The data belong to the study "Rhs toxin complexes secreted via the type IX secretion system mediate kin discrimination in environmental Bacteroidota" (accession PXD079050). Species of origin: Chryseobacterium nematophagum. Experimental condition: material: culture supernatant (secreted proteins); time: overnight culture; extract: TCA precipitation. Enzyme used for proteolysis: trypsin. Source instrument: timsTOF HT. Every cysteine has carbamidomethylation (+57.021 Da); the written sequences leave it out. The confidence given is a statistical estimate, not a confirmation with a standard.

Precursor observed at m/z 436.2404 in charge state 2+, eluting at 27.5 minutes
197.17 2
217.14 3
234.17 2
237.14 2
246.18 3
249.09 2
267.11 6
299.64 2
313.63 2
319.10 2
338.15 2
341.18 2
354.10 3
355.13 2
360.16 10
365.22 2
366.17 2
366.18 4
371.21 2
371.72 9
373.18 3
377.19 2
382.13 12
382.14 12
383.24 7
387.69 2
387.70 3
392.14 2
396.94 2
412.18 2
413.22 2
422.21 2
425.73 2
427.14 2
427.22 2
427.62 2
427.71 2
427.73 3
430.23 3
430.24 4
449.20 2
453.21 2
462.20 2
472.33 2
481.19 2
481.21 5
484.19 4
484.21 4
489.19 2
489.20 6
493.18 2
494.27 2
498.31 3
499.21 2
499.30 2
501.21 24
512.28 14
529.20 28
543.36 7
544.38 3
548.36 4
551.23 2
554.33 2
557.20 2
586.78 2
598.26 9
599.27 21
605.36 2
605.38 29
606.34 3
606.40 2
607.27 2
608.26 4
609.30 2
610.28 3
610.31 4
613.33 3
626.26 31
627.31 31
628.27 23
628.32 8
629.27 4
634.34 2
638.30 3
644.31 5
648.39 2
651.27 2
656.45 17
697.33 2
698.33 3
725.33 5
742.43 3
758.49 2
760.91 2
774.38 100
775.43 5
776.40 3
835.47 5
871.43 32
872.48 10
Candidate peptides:
#1 EHGILFR | probable, 90%
Modified residues: none; Calculated mass: 870.4712 Da; Explained intensity: 8%; Bond coverage: 3 of 6; Residues whose order the peaks leave open: I4-R7
Interpreted peaks: y4 at 548.36, y5 at 605.38, y6 2+ at 371.72, b2 at 267.11, parent-NH3 2+ at 427.73